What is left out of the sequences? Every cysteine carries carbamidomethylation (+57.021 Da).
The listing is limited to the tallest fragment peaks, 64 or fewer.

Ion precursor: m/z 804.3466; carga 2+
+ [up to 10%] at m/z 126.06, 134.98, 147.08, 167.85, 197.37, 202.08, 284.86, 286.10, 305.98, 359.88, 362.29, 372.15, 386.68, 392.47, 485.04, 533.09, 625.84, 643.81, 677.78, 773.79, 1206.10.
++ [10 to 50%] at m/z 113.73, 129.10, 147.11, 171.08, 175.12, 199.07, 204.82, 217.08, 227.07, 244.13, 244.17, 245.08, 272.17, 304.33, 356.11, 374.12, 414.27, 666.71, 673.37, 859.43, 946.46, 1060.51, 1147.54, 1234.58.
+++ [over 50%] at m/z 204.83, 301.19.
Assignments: y1 at 147.11, y2 at 244.17, y3 at 301.19, y4 at 414.27, y6 at 673.37, y8 at 859.43, y9 at 946.46, y10 at 1060.51, y11 at 1147.54, y12 at 1234.58, b2 at 245.08, b3 at 374.12, y1-H2O at 129.10, b2-H2O at 227.07, b3-H2O at 356.11, a2 at 217.08, int SN at 202.08
Best hit: EDESSNSGECVLGPK, 99%
PTMs: only the fixed ones | Molecular formula: C63H102N18O29S | Calculated monoisotopic mass: 1606.6781 Da | Matched intensity: 50% | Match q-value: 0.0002 | Precursor neutral mass: 1606.679 Da | Stretches of unproven order: E1-D2, G8-E9, C10-V11

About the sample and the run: Digestion: trypsin. The peptides were measured on Q Exactive.